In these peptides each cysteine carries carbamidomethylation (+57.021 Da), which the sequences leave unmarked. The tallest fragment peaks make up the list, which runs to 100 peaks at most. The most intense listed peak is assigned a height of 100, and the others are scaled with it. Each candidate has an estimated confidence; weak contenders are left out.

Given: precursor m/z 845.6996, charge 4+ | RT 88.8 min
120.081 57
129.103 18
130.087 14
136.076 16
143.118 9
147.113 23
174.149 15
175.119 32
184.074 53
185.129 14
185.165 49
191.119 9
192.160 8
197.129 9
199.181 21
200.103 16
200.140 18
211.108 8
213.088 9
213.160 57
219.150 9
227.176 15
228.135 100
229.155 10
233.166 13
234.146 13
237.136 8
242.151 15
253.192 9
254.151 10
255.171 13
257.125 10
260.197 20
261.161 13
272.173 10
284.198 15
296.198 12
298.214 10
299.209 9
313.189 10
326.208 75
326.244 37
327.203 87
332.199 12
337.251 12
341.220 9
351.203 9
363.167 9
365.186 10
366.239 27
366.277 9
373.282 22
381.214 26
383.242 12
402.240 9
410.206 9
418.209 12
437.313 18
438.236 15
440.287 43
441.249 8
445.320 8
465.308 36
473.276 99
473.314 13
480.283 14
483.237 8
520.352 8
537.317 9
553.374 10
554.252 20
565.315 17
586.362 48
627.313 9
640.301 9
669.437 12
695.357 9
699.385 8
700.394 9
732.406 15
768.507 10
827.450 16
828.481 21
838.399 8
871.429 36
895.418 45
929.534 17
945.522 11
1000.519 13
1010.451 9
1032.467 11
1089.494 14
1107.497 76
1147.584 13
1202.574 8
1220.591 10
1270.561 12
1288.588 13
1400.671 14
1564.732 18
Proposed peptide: VLIFPVVQQFTEAFVQALQIPDGPTSDSGFK at M+1 - high
Modifications: none
Elemental formula: C158H240N36O46
Calculated mass: 3377.7547 Da
Matched intensity: 33%
Bonds covered: 14 of 30
Organism: Homo sapiens
Precursor neutral mass: 3378.769 Da (M+1 peak)
Ions assigned:
m/z 147.113: y1
m/z 351.203: y3
m/z 438.236: y4
m/z 640.301: y6
m/z 838.399: y8
m/z 895.418: y9
m/z 1010.451: y10
m/z 1107.497: y11
m/z 554.252: y11++
m/z 1220.591: y12
m/z 213.160: b2
m/z 326.244: b3
m/z 473.314: b4
m/z 669.437: b6
m/z 768.507: b7
m/z 129.103: y1-H2O
m/z 130.087: y1-NH3
m/z 211.108: y4-NH3++
m/z 1089.494: y11-H2O
m/z 1202.574: y12-H2O
m/z 185.165: a2
m/z 445.320: a4
m/z 296.198: internal PVV
m/z 313.189: internal QAL
m/z 327.203: internal VVQ
m/z 441.249: internal QALQ
m/z 699.385: internal PVVQQF
m/z 120.081: imm F
m/z 700.394: internal PVVQQF M+1

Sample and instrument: In terms of species, the sample is from Homo sapiens. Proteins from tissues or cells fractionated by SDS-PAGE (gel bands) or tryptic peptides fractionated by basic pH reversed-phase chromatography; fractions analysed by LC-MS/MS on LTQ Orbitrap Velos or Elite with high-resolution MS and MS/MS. Conditions of this sample: clinical group: histologically normal; time: fetal; material: brain; extract: basic reversed-phase peptide fractionation; method: basic reversed-phase fractionation, LTQ Orbitrap Elite; fraction: 14. The digesting enzyme was trypsin. Fragmentation: HCD.